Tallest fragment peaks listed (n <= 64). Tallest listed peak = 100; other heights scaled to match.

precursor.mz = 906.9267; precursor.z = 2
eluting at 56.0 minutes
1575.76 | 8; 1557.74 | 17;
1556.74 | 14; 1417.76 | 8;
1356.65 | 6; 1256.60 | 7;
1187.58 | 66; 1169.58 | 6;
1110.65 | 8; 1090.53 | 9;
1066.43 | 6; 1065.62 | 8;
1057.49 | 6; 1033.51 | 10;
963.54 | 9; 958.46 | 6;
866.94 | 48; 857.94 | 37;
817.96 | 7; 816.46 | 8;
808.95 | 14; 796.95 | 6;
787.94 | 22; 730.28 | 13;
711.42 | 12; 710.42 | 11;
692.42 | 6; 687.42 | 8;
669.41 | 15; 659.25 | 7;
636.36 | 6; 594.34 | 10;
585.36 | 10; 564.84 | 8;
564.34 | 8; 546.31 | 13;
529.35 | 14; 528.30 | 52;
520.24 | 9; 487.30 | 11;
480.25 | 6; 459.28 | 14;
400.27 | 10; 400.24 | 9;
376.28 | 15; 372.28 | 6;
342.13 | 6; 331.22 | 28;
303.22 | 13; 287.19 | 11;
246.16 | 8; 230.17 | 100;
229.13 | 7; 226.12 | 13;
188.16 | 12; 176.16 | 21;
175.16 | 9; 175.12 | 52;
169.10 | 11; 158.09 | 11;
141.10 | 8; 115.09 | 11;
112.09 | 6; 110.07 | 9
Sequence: [TMT6plex]-TQS[Phospho]PGGC[Carbamidomethyl]SAEAVLAR
Confidence: firm
Molecular formula: C68[13C]4H123N21[15N]O28PS | Calculated monoisotopic mass: 1811.8440 Da | Intensity explained: 50% | Bonds covered: 9 of 14 | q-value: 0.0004 | Observed mass: 1811.839 Da | Residues the ladder does not order: G6-C7, S8-E10, A11-L13
Matched peaks:
immonium R-NH3 112.09
y1-NH3 158.09
y1 175.12
y2-NH3 229.13
intact tag 230.17
y2 246.16
a1 303.22
b1 331.22
b2 459.28
b3-H3PO4 528.30
y5 529.35
y7-H2O 711.42
y8 816.46
parent-H3PO4^2 857.94
y10 1033.51
b9-H3PO4 1057.49
b8-H2O 1066.43
y11 1090.53
y12-H2O 1169.58
y12 1187.58
y13-H3PO4 1256.60

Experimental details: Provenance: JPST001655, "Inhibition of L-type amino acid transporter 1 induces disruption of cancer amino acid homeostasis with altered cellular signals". The sample was prepared from Homo sapiens. Conditions of this sample: material: biliary tract cancer cells; strain: KKU-055; time: 30 min; extract: Fe(III)-IMAC phosphopeptide enrichment. Digestion enzyme: trypsin. Analysis was carried out on Q Exactive.